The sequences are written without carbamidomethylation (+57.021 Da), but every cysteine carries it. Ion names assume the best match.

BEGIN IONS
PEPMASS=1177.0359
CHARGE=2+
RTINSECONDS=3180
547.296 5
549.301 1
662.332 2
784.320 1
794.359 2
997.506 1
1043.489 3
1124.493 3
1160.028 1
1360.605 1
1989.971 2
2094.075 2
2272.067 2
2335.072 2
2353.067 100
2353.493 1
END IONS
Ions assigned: 547.30 y4; 662.33 y5; 1124.49 y9; 1043.49 b10; 784.32 b8-H2O; 2353.07 precursor
Plausible peptides:
1. GLGEMNAEQLWETTMDPQFR 0.60
Neutral mass: 2352.057 Da

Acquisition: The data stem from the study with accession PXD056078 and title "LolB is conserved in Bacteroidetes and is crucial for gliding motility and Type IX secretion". Sampled organism(s): Flavobacterium johnsoniae. Proteins were proteolysed with trypsin. Note that the instrument was timsTOF Pro.